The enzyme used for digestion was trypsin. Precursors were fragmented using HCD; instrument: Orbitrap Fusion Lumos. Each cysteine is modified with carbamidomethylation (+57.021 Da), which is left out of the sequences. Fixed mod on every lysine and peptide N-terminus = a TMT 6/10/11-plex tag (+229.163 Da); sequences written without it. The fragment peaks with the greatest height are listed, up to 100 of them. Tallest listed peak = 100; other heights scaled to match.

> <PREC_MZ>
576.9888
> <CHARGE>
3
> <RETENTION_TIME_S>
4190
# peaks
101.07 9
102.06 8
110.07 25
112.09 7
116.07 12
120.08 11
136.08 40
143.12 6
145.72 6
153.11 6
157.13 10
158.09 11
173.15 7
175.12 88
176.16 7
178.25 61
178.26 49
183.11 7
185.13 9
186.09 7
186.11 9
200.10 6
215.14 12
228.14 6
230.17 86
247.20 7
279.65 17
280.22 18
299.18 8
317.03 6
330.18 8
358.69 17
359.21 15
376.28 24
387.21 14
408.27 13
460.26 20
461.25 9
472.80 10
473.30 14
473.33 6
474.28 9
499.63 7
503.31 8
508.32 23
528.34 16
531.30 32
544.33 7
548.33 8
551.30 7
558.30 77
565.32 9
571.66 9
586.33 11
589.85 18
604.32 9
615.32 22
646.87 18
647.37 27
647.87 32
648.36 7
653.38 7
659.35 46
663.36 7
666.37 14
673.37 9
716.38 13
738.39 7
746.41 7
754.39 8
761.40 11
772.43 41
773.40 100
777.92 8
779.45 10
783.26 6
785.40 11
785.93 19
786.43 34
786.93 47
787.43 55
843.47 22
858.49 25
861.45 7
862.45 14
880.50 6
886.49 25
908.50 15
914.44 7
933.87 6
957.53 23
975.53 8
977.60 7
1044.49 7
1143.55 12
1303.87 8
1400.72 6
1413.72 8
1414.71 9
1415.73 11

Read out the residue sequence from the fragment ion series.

The precursor is at m/z 576.9888, its charge is 3+, and its neutral mass is 1727.945 Da.

y series | from C-terminus | start H2O + H+ (19.018):
y1 175.12: +156.10 = R
y? 461.25: +286.13 = a gap of unknown composition
y? 558.30: +97.05 = P
y? 772.43: +214.13 = a gap that may be L/I + T (this step gives no order)
y? 843.47: +71.04 = A
Step from the last y ion to MH+: 885.48 = a gap of unknown composition

b ladder, read from the N-terminal end, beginning with a proton (1.007):
b1 359.21: +358.20 = E with the terminal +229.16
b2 460.26: +101.05 = T
b3 531.30: +71.04 = A
b4 659.35: +128.05 = Q
b5 716.38: +57.03 = G
b6 773.40: +57.02 = G
b7 886.49: +113.09 = L/I
b8 957.53: +71.04 = A

What the steps support is ETAQGGLA<gap 214.13>P<gap 286.13>R; they leave the rest open. Any L could be I.

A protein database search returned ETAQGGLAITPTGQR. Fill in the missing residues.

214.13: IT, 214.132 by calculation
286.13: TGQ, 286.128 by calculation
Peptide mass: 1727.937 Da (calculated).

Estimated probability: 99%
Matched peaks:
  101.07 imm Q
  102.06 imm E
  112.09 imm R-NH3
  158.09 y1-NH3
  175.12 y1
  228.14 int(GGL)
  230.17 cleaved tag
  279.65 y5²⁺
  359.21 b1
  460.26 b2
  461.25 y4
  503.31 a3
  531.30 b3
  558.30 y5
  659.35 b4
  716.38 b5
  772.43 y7
  773.40 b6
  843.47 y8
  858.49 a7
  886.49 b7
  957.53 b8